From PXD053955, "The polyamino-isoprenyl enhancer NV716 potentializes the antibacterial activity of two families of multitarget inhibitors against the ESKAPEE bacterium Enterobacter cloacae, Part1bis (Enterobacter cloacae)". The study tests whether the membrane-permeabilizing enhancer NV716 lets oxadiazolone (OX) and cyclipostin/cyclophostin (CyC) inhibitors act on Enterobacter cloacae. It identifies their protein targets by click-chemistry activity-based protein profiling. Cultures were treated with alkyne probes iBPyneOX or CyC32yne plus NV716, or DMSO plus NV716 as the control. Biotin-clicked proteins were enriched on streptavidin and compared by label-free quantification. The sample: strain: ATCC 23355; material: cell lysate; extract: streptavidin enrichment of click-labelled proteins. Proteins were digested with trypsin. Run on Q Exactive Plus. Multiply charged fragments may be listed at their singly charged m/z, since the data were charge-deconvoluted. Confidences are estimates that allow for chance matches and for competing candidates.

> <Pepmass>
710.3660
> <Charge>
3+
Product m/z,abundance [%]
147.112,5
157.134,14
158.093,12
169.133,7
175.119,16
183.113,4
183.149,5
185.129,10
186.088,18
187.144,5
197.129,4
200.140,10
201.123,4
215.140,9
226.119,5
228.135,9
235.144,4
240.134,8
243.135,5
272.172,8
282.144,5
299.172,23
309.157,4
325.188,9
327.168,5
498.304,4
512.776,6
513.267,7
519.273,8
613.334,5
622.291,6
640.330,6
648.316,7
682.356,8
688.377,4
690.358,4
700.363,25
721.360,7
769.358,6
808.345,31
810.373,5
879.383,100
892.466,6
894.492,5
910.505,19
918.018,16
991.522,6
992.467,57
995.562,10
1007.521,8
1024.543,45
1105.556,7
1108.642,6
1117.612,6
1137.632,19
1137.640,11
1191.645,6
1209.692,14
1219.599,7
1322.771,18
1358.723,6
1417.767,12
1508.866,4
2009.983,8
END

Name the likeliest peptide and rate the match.
KAQGIDSPLNIIAC[Carbamidomethyl]ENMVR
Match probability: 0.99

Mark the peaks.
- 175.119: y1
- 519.273: y4
- 648.316: y5
- 808.345: y6
- 879.383: y7
- 992.467: y8
- 1105.556: y9
- 1219.599: y10
- 200.140: b2
- 498.304: b5
- 613.334: b6
- 700.363: b7
- 910.505: b9
- 1024.543: b10
- 512.776: b10^2
- 1137.632: b11
- 158.093: y1-17
- 183.113: b2-17
- 682.356: b7-18
- 1007.521: b10-17
- 157.134: int IA-28
- 185.129: int IA
- 186.088: int QG
- 228.135: int LN
- 299.172: int QGI
- 325.188: int PLN

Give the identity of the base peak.
The peak at m/z 879.383 is y7: the last 7 residues (ACENMVR), charge 1+.

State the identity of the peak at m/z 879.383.
That's y7 at m/z 879.383, in other words the last 7 residues (ACENMVR), charge 1+.

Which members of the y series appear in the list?
y1, y4, y5, y6, y7, y8, y9 and y10.

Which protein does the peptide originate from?
Mannitol-1-phosphate 5-dehydrogenase (mtlD, A0A7H8UBS5), residues 107 to 125.